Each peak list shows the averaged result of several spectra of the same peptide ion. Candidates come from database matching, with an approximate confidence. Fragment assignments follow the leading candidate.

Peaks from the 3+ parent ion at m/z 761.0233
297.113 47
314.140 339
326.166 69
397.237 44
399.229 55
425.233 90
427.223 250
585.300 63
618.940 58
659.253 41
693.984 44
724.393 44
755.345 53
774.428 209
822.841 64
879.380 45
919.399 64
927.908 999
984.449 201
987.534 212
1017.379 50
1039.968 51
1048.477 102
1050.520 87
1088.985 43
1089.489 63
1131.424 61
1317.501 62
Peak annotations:
* 1017.379 = y9
* 1131.424 = y10
* 1317.501 = y11
* 659.253 = y11++
* 822.841 = y14++
* 879.380 = y15++
* 927.908 = y16++
* 984.449 = y17++
* 1048.477 = y18++
* 314.140 = b3
* 427.223 = b4
* 919.399 = y16-NH3++
* 1039.968 = y18-NH3++
* 297.113 = b3-NH3
* 399.229 = a4
* 755.345 = precursor-NH3+++
* 326.166 = PLD internal
* 425.233 = PLDV internal
* 724.393 = PLDVIW internal
Proposed peptides: {"NAQIPLDVIWNDDDHMDAAK": "very likely"}
Modifications: none | Molecular formula: C98H149N27O34S | Intensity explained: 77%

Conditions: Origin (species): Zea mays. The fragmentation method was CID.